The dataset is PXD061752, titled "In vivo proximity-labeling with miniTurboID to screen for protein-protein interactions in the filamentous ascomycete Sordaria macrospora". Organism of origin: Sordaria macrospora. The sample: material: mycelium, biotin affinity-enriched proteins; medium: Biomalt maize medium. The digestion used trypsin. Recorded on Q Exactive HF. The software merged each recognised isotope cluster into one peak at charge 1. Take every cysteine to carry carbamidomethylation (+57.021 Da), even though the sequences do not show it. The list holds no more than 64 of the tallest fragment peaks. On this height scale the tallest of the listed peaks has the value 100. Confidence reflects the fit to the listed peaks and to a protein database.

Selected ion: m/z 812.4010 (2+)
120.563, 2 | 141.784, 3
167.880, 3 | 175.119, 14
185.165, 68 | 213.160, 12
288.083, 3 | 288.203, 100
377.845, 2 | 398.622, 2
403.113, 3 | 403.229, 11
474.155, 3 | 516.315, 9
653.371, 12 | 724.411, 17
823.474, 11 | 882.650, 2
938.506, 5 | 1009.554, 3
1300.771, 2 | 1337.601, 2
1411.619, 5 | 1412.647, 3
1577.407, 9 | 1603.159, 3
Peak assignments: 175.12 -> y1+ +R | 288.20 -> y2+ +I | 403.23 -> y3+ +D | 516.32 -> y4+ +I | 653.37 -> y5+ +H | 724.41 -> y6+ +A | 823.47 -> y7+ +V | 938.51 -> y8+ +D | 213.16 -> b2+ +VI | 185.17 -> a2+ | 288.08 -> internal DGD | 403.11 -> internal DGDD
Match: VIDGDDADVAHIDIR, probability 99%
PTMs: none | Cleavages seen: 9 of 14 | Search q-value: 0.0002 | Taxon: Sordaria macrospora | Order taken from the database: V1-I2, D3-A7